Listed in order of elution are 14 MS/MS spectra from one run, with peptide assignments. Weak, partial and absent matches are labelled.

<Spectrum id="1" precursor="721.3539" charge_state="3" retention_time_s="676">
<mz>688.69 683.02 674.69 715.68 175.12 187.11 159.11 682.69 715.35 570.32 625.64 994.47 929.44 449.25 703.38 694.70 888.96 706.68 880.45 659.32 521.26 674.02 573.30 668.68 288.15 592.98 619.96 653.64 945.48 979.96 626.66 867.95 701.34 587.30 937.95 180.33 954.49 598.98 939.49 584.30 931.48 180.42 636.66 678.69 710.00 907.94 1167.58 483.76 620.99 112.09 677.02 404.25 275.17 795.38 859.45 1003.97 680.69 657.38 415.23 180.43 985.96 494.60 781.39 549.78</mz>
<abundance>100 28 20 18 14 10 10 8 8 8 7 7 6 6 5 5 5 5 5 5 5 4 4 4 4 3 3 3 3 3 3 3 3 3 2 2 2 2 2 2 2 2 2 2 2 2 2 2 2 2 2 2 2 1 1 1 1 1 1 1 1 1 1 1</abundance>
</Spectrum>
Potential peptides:
- SVTPSEGAGRRS(+79.97)PARPATER, 0.90
Mods: phosphorylation on S12
Formula: C84H145N32O33P
Cleavages seen: 7 of 19
Interpreted peaks:
immonium R-17 112.09
a2 159.11
y1 175.12
b2 187.11
b3 288.15
y8^2 449.25
y9-98^2 483.76
b11^2 549.78
y5 573.30
b12-98^2 584.30
y17^3 625.64
y18^3 659.32
precursor-98^3 688.69
precursor-18^3 715.35
precursor-17^3 715.68
y14^2 781.39
b15^2 795.38
y17-98^2 888.96
y17-17^2 929.44
y17^2 937.95
y18-98^2 939.49
b19-98^2 945.48
y18-17^2 979.96
b19-17^2 985.96
b19^2 994.47
b12-98 1167.58

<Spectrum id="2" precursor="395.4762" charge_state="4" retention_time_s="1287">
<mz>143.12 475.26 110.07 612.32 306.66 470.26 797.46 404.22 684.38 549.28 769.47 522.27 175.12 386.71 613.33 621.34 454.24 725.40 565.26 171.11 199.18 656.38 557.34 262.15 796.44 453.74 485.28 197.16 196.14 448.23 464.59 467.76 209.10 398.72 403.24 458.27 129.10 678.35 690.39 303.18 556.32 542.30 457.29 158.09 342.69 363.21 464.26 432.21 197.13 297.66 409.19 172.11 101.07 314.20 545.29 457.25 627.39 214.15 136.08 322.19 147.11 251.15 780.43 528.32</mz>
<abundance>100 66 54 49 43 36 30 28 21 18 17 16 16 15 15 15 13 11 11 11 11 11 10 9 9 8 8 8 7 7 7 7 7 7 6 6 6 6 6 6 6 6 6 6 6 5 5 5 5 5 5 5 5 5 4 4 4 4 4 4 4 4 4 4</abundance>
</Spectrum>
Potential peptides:
- GIGR(+14.02)GTVQALHATGAR, 0.75
Interpreted peaks:
immonium Q 101.07
immonium H 110.07
a2 143.12
y1-17 158.09
b2 171.11
y1 175.12
internal-HA 209.10
internal-LH 251.15
y6-18^2 297.66
y3 303.18
y6^2 306.66
internal-ALH 322.19
y7^2 363.21
y8^2 398.72
y4 404.22
y9-18^2 453.74
y9-17^2 454.24
y5-18 457.25
y14^3 470.26
y5 475.26
a6 528.32
b6 556.32
y6 612.32
y7 725.40
y8 796.44

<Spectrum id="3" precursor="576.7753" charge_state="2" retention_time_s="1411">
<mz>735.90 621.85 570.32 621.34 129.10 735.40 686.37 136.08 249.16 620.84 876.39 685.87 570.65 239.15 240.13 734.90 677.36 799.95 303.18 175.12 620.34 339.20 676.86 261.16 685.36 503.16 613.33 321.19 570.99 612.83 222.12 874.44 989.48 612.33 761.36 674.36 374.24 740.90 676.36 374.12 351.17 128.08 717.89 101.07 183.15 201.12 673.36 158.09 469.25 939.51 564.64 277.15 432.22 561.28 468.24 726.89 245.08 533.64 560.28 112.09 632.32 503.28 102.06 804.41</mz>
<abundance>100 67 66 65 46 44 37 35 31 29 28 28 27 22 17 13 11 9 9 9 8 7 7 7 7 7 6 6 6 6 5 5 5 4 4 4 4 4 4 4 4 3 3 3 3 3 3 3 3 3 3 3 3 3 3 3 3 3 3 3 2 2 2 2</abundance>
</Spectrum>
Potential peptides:
- YIDQ(+0.98)EELNK, 0.90
Mods: deamidation on Q4
Formula: C50H77N11O20
Cleavages seen: 7 of 8
Interpreted peaks:
immonium E 102.06
y1-18 129.10
immonium Y 136.08
a2 249.16
y2 261.16
b2 277.15
y3 374.24
y4 503.28
y5 632.32
y6 761.36
y7 876.39
y8 989.48

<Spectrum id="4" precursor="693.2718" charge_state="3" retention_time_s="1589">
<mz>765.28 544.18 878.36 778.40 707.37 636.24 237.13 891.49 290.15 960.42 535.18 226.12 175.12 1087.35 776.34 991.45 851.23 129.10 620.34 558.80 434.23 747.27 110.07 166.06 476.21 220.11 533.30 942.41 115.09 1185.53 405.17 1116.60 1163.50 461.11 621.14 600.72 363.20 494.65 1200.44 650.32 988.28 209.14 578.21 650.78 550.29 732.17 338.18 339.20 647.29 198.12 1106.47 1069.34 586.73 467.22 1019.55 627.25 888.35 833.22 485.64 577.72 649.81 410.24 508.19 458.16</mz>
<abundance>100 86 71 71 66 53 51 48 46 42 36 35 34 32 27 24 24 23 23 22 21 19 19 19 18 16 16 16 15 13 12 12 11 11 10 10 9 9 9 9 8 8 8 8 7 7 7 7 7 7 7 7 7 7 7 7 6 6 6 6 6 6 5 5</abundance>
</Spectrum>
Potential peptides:
- VHTEC(+57.02)C(+47.98)HGDLLEC(+57.02)ADDR, 0.90
Mods: carbamidomethylation on C5, trioxidation on C6 and carbamidomethylation on C13
Formula: C79H124N26O34S3
Cleavages seen: 15 of 16
Interpreted peaks:
immonium H 110.07
y1 175.12
a2 209.14
b2 237.13
y2 290.15
b3 338.18
y3 405.17
b7^2 458.16
internal-C(+47.98)HGD 461.11
b4 467.22
y4 476.21
b9-18^2 535.18
b9^2 544.18
b10^2 600.72
b5 627.25
y5 636.24
y11^2 650.78
y6-18 747.27
y6 765.28
y7 878.36
y8 991.45
b9-18 1069.34
b9 1087.35
y9 1106.47
y10 1163.50
b10 1200.44

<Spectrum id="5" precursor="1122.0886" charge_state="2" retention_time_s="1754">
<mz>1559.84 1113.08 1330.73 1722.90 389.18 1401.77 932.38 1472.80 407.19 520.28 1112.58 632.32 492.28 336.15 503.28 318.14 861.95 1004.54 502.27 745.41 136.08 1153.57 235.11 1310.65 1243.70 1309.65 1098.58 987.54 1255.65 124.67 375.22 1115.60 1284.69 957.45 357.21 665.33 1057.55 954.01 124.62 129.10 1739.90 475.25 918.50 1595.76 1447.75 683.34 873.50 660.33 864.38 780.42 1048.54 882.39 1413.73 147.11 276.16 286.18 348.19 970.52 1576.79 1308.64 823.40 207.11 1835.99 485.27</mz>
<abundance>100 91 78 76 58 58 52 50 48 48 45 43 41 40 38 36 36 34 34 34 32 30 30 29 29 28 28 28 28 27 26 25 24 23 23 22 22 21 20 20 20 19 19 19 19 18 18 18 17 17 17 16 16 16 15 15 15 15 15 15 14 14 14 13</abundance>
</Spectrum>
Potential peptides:
- YATALYSAASKQNKLEQVEK at M+1, 0.99
Mods: none
Formula: C99H160N26O33
Cleavages seen: 18 of 19
Interpreted peaks:
y1-18 129.10
immonium Y 136.08
y1 147.11
a2 207.11
b2 235.11
y2 276.16
internal-TAL 286.18
b3-18 318.14
b3 336.15
internal-ALY 348.19
y3-18 357.21
y3 375.22
b4-18 389.18
b4 407.19
y4-18 485.27
a5 492.28
b5-18 502.27
y4 503.28
b5 520.28
y5 632.32
b6-18 665.33
b6 683.34
y6 745.41
y14^2 780.42
b8-18 823.40
y15^2 861.95
y7 873.50
y16^2 918.50
y17^2 954.01
y8-17 970.52
y8 987.54
y18^2 1004.54
b19^2 1048.54
y9-17 1098.58
precursor-18^2 1112.58
precursor-17^2 1113.08
y9 1115.60
y10 1243.70
y11 1330.73
y12 1401.77
y13 1472.80
y14 1559.84
y15 1722.90
b16 1739.90
y16 1835.99

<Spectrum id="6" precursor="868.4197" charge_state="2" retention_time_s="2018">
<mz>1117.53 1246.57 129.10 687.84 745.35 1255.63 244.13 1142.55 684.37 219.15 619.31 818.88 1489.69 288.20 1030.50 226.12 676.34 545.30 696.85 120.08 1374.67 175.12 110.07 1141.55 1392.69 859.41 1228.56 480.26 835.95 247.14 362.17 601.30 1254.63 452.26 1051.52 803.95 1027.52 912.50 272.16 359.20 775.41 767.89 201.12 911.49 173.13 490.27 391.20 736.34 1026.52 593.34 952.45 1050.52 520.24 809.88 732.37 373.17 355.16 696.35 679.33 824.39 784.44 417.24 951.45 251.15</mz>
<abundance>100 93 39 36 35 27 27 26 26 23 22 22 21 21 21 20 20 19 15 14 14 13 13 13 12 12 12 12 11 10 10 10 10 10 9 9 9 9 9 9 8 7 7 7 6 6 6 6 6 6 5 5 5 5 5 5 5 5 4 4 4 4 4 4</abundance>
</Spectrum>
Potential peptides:
- VFDKESN(-17.03)GTVMGAELR, 0.70
Interpreted peaks:
immonium F 120.08
internal-TV-28 173.13
y1 175.12
internal-TV 201.12
a2 219.15
internal-DK 244.13
b2 247.14
y2 288.20
internal-N(-17.03)GTV 355.16
b3 362.17
internal-FDK 391.20
y3 417.24
b4 490.27
internal-FDKE 520.24
y5 545.30
b5-18 601.30
b5 619.31
y6 676.34
y13-17^2 679.33
y13^2 687.84
y14-18^2 736.34
y14^2 745.35
y7 775.41
y15-18^2 809.88
y15^2 818.88
precursor-18^2 859.41
y10 1030.50
y11 1117.53
y12-18 1228.56
y12 1246.57
y13 1374.67
y14 1489.69

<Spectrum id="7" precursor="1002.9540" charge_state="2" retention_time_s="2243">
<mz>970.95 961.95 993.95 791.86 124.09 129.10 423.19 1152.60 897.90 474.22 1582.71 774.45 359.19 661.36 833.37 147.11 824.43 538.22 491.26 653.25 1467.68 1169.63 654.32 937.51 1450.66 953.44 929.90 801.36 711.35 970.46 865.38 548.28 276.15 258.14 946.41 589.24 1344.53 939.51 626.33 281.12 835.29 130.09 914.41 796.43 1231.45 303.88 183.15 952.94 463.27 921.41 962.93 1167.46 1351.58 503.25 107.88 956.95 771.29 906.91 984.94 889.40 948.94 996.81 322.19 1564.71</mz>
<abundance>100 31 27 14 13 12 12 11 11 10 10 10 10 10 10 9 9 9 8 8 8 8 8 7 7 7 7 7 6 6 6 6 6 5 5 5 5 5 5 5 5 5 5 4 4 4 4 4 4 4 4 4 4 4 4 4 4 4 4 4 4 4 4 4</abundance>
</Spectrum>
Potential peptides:
- YPIEHGIIT(+27.99)NWDDM(+15.99)EK, 0.35
Interpreted peaks:
y1-18 129.10
y1-17 130.09
y1 147.11
y2-18 258.14
y2 276.15
y3-64 359.19
y3 423.19
y4-64 474.22
b4 503.25
y4 538.22
y9-18^2 589.24
y5 653.25
b13^2 791.86
b14^2 865.38
b15^2 929.90
precursor-64^2 970.95
precursor-18^2 993.95
b12-17 1450.66
b12 1467.68
b13-18 1564.71
b13 1582.71

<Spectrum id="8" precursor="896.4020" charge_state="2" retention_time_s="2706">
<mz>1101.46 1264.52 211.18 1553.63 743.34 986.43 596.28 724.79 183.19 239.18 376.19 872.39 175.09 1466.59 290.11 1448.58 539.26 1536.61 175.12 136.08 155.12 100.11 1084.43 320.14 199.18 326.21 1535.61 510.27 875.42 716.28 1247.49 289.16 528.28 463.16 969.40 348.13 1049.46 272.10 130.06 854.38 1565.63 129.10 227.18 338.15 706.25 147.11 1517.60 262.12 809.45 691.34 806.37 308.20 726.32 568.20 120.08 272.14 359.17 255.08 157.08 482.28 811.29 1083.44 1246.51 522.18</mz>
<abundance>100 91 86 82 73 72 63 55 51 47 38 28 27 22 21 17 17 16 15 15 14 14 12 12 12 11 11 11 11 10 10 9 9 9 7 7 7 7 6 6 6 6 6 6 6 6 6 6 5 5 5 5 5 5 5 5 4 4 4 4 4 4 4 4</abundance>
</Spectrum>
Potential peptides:
- LIS(+27.99)WYDNEFGYSNR, 0.85
Mods: formylation on S3
Formula: C82H110N20O26
Cleavages seen: 11 of 13
Interpreted peaks:
immonium F 120.08
immonium Y 136.08
y1 175.12
a2 199.18
b2 227.18
y2-17 272.14
y2 289.16
y3-17 359.17
y3 376.19
b4-18 510.27
internal-YDNE 522.18
b4 528.28
y4 539.26
y5 596.28
b5 691.34
y6-17 726.32
y6 743.34
b6 806.37
y7-18 854.38
y7 872.39
y8-17 969.40
y8 986.43
b8 1049.46
y9-18 1083.44
y9-17 1084.43
y9 1101.46
y10-18 1246.51
y10-17 1247.49
y10 1264.52
y12 1565.63

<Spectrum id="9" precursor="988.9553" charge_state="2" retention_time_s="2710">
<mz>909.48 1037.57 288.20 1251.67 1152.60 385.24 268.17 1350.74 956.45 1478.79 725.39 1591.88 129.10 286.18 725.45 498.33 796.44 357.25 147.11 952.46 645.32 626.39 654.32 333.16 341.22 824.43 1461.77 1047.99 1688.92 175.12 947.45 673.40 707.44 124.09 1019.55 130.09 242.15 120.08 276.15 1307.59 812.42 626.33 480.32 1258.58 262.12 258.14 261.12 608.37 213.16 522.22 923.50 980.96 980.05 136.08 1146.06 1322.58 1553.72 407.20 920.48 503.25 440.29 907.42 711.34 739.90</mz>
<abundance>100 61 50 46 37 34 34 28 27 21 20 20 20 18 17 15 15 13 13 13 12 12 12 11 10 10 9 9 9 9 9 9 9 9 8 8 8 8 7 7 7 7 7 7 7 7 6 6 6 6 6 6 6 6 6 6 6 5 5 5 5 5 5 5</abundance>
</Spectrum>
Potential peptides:
- YPIEHGIITNW(+15.99)DDMEK, 0.35
Interpreted peaks:
y1-18 129.10
y1-17 130.09
immonium Y 136.08
y1 147.11
y2-18 258.14
b2 261.12
y2 276.15
y3 407.20
b4 503.25
y4 522.22
y15^2 907.42
b8 923.50

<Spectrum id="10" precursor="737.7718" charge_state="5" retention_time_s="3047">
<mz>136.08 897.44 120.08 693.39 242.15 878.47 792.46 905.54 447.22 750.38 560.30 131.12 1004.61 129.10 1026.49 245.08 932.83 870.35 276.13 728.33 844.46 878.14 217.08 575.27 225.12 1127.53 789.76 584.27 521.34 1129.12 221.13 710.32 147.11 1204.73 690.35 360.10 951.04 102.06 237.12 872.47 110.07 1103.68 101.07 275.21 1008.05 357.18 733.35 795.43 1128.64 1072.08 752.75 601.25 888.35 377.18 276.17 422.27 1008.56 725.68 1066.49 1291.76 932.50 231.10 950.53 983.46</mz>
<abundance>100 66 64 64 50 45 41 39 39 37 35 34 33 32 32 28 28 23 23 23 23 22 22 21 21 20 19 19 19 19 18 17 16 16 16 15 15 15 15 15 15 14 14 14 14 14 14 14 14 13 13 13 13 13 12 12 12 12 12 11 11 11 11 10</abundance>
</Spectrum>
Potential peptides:
- LQDEDEGTYTFQLQDGKATNHSTVVLVGDVFKK at M+2, 0.99
Mods: none
Formula: C162H252N42O56
Cleavages seen: 22 of 32
Interpreted peaks:
immonium Q 101.07
immonium E 102.06
immonium H 110.07
immonium F 120.08
y1-18 129.10
immonium Y 136.08
y1 147.11
internal-DE-28 217.08
b2-17 225.12
b2 242.15
internal-DE 245.08
y2 275.21
internal-FQ 276.13
internal-FK 276.17
b3 357.18
internal-DED 360.10
internal-TFQ 377.18
y3 422.27
y4 521.34
b5 601.25
y6 693.39
y21^3 752.75
y7 792.46
y22^3 795.43
y23^3 844.46
b8-18 870.35
y24^3 878.14
y24^3 iso1 878.47
b8 888.35
y8 905.54
y25^3 932.50
y25^3 iso1 932.83
y18^2 950.53
y18^2 iso1 951.04
y9 1004.61
y19^2 1008.05
y20^2 1072.08
y10 1103.68
y11 1204.73
y12 1291.76

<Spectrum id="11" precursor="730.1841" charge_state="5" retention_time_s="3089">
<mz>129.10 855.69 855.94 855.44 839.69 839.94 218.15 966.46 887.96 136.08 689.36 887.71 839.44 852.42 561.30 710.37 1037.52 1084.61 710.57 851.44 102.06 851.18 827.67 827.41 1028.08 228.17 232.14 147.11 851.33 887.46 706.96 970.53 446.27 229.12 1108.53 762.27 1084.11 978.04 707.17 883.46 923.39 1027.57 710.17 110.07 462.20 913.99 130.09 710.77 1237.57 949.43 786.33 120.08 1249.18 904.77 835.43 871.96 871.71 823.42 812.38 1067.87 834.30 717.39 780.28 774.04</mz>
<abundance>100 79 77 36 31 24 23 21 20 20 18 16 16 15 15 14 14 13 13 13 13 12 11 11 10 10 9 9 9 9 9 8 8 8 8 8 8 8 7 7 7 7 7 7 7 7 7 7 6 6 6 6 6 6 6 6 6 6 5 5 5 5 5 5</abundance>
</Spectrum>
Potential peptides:
- VKLERPVIYIDQTRENVLVETLNHEM(+15.99)YEAK at M+1, 0.85
Mods: oxidation on M26
Formula: C161H261N43O51S
Cleavages seen: 11 of 29
Interpreted peaks:
immonium E 102.06
immonium H 110.07
y1-18 129.10
y1-17 130.09
immonium Y 136.08
y1 147.11
y2 218.15
b2 228.17
y7^2 462.20
y29^5 710.17
y29^5 iso1 710.37
y29^5 iso2 710.57
y29^5 iso3 710.77
y19^3 774.04
y6 786.33
y20^3 812.38
y7 923.39
b16^2 978.04
b17^2 1027.57
b17^2 iso1 1028.08
b18^2 1084.11
b18^2 iso1 1084.61

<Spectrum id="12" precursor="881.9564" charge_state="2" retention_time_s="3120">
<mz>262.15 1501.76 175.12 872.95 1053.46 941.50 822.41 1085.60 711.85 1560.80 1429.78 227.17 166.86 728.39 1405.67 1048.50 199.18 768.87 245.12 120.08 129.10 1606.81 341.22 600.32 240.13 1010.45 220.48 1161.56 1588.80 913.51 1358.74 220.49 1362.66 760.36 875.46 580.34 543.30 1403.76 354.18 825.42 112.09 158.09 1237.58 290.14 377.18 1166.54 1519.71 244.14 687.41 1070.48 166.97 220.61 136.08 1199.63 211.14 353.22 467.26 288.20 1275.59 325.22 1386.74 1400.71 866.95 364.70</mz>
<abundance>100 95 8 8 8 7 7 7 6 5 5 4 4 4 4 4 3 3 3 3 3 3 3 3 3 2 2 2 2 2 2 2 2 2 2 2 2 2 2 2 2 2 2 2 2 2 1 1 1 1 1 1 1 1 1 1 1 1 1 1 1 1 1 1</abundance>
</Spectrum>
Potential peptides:
- ILNPAAIPEGQFIDSR with a sodium ion in place of a proton (+21.982 Da) (unlocalised), 0.90
Interpreted peaks:
immonium R-17 112.09
immonium F 120.08
y1-17 158.09
y1 175.12
a2 199.18
internal-IP 211.14
b2 227.17
internal-PAA 240.13
y2-18 244.14
y2-17 245.12
y2 262.15
b3 341.22
internal-PAAI 353.22
internal-NPAA 354.18
y3 377.18
b6 580.34
y13^2 711.85
y14-17^2 760.36
y14^2 768.87
y7 822.41
y15^2 825.42
precursor-18^2 872.95
a9 913.51
b9 941.50
y9-17 1053.46
y9 1070.48
y10-17 1166.54
y11-17 1237.58
a13 1358.74
b13 1386.74
y13-17 1405.67
b14 1501.76
y14-17 1519.71
a15 1560.80
b15 1588.80

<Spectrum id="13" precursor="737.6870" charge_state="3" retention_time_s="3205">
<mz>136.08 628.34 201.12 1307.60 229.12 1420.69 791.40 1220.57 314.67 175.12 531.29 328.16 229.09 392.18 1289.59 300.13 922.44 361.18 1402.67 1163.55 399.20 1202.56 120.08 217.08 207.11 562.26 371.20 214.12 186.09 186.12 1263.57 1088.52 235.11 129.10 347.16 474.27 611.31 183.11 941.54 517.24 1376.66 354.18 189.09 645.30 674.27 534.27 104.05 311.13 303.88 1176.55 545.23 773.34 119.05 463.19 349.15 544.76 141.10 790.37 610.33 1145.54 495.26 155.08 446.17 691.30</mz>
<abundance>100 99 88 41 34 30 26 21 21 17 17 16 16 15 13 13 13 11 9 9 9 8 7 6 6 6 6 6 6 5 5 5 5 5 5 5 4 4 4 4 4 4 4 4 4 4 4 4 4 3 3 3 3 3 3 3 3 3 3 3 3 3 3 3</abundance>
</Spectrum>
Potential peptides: unassigned

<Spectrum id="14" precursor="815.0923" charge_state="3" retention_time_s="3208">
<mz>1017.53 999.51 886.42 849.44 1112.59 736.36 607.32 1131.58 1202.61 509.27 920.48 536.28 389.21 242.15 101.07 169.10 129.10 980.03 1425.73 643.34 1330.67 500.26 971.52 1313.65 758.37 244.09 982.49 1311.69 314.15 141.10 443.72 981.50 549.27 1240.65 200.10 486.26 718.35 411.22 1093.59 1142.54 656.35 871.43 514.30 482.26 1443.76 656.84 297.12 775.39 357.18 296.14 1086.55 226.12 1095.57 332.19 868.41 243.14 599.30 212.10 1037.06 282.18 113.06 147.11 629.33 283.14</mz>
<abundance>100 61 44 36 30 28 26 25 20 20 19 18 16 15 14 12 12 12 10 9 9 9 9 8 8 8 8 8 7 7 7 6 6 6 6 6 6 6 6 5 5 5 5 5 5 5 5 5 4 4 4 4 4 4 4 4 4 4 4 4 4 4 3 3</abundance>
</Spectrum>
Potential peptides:
- IQGTLEDQ(+0.98)IISANPLLEAFGNAK, 0.25
- IQ(+0.98)GTLEDQIISANPLLEAFGNAK, 0.15
These differ only in where the modification sits.
Interpreted peaks for the first candidate:
immonium Q 101.07
y1-18 129.10
y1 147.11
internal-NP 212.10
b2 242.15
internal-ANP 283.14
y3 332.19
y4 389.21
y5 536.28
y6 607.32
y7-18 718.35
y7 736.36
y8 849.44
b8-18 868.41

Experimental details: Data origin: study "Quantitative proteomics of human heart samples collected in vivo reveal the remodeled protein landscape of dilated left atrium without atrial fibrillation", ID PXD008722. The analysed material came from Homo sapiens. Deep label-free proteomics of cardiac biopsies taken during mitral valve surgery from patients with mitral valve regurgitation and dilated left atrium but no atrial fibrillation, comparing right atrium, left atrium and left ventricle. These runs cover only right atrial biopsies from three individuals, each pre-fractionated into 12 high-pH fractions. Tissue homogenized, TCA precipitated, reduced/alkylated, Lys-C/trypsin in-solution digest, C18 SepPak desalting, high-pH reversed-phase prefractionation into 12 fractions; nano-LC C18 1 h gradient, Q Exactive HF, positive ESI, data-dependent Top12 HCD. Sample details: material: right atrium biopsy; clinical group: mitral valve regurgitation; fraction: 11. Proteolysis was carried out with trypsin. The data were collected using HCD fragmentation.